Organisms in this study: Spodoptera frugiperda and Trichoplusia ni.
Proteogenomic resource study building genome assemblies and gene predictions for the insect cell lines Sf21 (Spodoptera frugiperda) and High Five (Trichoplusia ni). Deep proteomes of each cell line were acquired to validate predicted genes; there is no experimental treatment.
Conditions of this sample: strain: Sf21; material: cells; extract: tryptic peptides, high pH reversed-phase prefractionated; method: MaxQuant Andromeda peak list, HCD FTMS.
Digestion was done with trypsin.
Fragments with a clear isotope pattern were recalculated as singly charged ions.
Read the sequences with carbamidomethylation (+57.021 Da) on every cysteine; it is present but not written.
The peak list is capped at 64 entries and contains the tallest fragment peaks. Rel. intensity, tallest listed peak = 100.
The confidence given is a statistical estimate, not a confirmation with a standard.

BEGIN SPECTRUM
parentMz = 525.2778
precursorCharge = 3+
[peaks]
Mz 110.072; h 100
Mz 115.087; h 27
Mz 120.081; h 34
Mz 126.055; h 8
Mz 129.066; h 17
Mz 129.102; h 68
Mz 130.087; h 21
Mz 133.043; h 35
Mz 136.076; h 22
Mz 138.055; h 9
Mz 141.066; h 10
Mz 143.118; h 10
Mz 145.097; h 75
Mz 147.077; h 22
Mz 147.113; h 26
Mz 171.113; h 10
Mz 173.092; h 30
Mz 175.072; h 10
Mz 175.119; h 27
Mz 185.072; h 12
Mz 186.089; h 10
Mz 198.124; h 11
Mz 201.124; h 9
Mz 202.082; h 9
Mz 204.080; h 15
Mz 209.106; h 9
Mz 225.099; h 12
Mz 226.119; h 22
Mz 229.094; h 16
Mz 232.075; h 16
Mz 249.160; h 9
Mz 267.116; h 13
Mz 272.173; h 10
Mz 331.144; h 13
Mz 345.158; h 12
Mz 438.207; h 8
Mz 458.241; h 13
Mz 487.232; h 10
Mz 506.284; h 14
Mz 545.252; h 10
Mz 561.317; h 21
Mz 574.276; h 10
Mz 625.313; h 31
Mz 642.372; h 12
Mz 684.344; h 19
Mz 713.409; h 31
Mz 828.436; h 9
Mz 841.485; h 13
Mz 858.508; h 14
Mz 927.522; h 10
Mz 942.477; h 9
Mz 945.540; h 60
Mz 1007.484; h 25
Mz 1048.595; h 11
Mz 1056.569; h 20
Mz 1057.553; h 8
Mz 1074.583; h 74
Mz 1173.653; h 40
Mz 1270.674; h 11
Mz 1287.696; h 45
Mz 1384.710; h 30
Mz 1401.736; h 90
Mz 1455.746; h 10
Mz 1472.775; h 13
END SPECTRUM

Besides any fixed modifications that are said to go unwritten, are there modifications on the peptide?
Nope.

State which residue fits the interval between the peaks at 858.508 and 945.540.
The interval measures 87.032 and matches serine (S), residue mass 87.032.

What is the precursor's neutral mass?
It comes to 1572.812 Da, via (m/z − 1.00728) × 3.

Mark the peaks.
110.072 -> immonium H; 1401.736 -> y12; 145.097 -> a2; 1074.583 -> y9; 945.540 -> y8; 1287.696 -> y11; 1173.653 -> y10; 1384.710 -> y12-NH3; 173.092 -> b2; 175.119 -> y1; 1056.569 -> y9-H2O; 229.094 -> int(NN); 506.284 -> y4; 858.508 -> y7; 841.485 -> y7-NH3; 1472.775 -> y13; 1270.674 -> y11-NH3; 927.522 -> y8-H2O; 272.173 -> y2; 186.089 -> int(AN); 1455.746 -> y13-NH3; 1057.553 -> y9-NH3

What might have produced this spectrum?
TANNVESPVRPHPR, confident, 99%